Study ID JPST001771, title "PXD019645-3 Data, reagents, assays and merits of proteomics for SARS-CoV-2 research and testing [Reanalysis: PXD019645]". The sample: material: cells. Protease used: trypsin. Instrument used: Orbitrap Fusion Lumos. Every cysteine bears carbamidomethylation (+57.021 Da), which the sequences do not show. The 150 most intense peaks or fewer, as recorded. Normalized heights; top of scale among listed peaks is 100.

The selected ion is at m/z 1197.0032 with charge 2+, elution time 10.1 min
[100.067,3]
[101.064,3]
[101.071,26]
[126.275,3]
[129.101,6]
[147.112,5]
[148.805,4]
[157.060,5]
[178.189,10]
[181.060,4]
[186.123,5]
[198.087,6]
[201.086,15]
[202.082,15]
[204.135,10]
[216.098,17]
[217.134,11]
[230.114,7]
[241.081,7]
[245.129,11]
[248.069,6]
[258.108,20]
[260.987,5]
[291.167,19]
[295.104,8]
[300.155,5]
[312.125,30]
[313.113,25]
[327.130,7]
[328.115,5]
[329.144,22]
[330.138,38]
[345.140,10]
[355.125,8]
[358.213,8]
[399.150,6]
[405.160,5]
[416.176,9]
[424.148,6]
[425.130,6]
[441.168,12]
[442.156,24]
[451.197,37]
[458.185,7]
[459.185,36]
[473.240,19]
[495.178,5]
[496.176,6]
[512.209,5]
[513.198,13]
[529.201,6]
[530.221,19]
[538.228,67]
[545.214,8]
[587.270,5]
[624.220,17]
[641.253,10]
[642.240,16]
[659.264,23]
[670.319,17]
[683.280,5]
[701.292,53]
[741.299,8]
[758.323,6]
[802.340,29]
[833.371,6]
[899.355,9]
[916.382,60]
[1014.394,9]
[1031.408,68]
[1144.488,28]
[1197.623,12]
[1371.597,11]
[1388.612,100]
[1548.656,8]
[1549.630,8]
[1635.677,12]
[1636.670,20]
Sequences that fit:
#1 NSQEAEVSCPFIDNTYSCSGK, 99%
Modified residues: only the fixed ones | Molecular formula: C98H149N27O39S2 | Calculated monoisotopic mass: 2391.9947 Da | Error: -1.2 ppm | Share of listed intensity explained: 82% | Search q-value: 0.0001 | Residues the ladder does not order: N1-S2, P10-F11
Interpreted peaks: 147.112 y1+ | 204.135 y2+ | 291.167 y3+ | 451.197 y4+ | 538.228 y5+ | 701.292 y6+ | 802.340 y7+ | 916.382 y8+ | 1031.408 y9+ | 1144.488 y10+ | 1388.612 y12+ | 1548.656 y13+ | 1635.677 y14+ | 202.082 b2+ | 330.138 b3+ | 459.185 b4+ | 530.221 b5+ | 659.264 b6+ | 129.101 y1-H2O+ | 186.123 y2-H2O+ | 683.280 y6-H2O+ | 899.355 y8-NH3+ | 1371.597 y12-NH3+ | 313.113 b3-NH3+ | 441.168 b4-H2O+ | 442.156 b4-NH3+ | 512.209 b5-H2O+ | 513.198 b5-NH3+ | 641.253 b6-H2O+ | 642.240 b6-NH3+ | 741.299 b7-NH3+ | 198.087 SQ-H2O internal | 201.086 EA internal | 216.098 SQ internal | 217.134 PF-CO internal | 230.114 QE-CO internal | 245.129 PF internal | 248.069 SC internal | 258.108 QE internal | 300.155 AEV internal | 327.130 SQE-H2O internal | 329.144 QEA internal | 345.140 SQE internal | 358.213 PFI internal | 405.160 CPF internal | 416.176 SQEA internal | 458.185 QEAE internal | 473.240 PFID internal | 101.071 immonium Q | 1636.670 y14+ isotope